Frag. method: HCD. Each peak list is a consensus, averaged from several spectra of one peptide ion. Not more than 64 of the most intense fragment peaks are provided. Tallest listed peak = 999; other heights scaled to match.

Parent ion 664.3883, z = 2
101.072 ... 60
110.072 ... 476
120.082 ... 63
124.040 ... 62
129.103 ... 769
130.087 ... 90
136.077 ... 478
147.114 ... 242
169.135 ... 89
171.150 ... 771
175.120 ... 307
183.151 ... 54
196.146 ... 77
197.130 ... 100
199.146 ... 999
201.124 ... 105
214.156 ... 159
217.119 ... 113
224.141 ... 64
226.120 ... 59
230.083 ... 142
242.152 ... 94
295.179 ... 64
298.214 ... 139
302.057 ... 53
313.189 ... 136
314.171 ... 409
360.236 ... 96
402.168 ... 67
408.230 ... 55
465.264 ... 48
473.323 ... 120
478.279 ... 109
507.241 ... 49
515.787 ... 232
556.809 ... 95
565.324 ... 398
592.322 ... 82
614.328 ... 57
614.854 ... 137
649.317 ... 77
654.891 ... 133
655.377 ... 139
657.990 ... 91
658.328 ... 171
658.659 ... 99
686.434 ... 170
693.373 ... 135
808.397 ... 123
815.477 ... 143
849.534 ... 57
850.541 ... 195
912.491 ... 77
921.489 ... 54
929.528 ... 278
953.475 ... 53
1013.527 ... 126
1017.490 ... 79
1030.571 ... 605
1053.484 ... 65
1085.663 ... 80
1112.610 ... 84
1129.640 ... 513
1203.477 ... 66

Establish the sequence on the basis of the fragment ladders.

The neutral mass calculated from the precursor m/z 664.3883 and charge 2+ is 1326.762 Da.

Starting from water plus a proton (19.018), the y series reads from the C-terminus:
y1 175.120: +156.102 = R
y3 360.236: +185.116 = maybe G + K; order not shown
y4 473.323: +113.087 = L/I
y6 686.434: +213.111 = maybe G + R, or N + V; order not shown
y7 815.477: +129.043 = E
y8 929.528: +114.051 = N
y9 1030.571: +101.043 = T
y10 1129.640: +99.069 = V
Remainder from the last y ion to MH+: 198.13 = tentatively V + V

For the b series, read from the N-terminus and start from a proton (1.007):
b2 199.146: +198.139 = tentatively V + V
b3 298.214: +99.068 = V

So far the sequence reads <gap 198.139>VTNE<gap 213.111>L<gap 185.116>R, with masses in place of the unread parts. Leu and Ile weigh the same, so both are written L.

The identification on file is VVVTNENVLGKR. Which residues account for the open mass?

VV weighs 198.137, for the gap of 198.139.
NV weighs 213.111, for the gap of 213.111.
GK weighs 185.116, for the gap of 185.116.
The peptide's calculated mass is 1326.762 Da.

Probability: 99%
Fragment assignments: 171.150 is a(2), 175.120 is y(1), 199.146 is b(2), 201.124 is int(VT), 298.214 is b(3), 360.236 is y(3), 465.264 is y(8)++, 473.323 is y(4), 515.787 is y(9)++, 556.809 is y(10)-NH3++, 565.324 is y(10)++, 614.854 is y(11)++, 655.377 is precursor-H2O++, 686.434 is y(6), 815.477 is y(7), 912.491 is y(8)-NH3, 929.528 is y(8), 1030.571 is y(9), 1112.610 is y(10)-NH3, 1129.640 is y(10)